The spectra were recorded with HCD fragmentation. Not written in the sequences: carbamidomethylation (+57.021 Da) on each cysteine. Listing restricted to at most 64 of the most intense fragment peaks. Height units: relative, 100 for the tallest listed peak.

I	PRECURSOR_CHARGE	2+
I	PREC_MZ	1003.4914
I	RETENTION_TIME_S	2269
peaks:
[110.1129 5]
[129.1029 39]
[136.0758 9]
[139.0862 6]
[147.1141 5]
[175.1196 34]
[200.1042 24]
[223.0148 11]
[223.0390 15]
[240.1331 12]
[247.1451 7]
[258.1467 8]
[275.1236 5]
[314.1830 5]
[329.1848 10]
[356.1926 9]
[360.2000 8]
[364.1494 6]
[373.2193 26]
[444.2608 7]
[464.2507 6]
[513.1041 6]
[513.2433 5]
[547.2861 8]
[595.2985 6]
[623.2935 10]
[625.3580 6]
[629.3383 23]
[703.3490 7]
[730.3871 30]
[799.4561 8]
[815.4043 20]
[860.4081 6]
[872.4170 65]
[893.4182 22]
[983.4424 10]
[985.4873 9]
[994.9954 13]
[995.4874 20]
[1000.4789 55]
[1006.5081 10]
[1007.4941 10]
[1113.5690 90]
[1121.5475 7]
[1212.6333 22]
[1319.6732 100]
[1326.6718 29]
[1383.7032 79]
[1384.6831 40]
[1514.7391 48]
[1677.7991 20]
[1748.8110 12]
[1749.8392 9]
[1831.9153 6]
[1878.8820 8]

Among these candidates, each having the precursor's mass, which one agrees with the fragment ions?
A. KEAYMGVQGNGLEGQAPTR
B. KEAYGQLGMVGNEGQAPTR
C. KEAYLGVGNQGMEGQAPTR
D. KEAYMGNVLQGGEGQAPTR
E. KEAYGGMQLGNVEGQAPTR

Option D: KEAYMGNVLQGGEGQAPTR.

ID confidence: very strong
Fragment annotation:
imm. Y	136.0758
y1	175.1196
internal-QA	200.1042
b2-H2O	240.1331
b2	258.1467
b3	329.1848
y3-NH3	356.1926
internal-EAY	364.1494
y3	373.2193
y4	444.2608
b5	623.2935
y6	629.3383
y8	815.4043
y9	872.4170
b8	893.4182
y10-NH3	983.4424
parent-NH3(2+)	994.9954
y10	1000.4789
b9	1006.5081
y11	1113.5690
y12	1212.6333
y13	1326.6718
y14	1383.7032
y15	1514.7391
y16	1677.7991
y17	1748.8110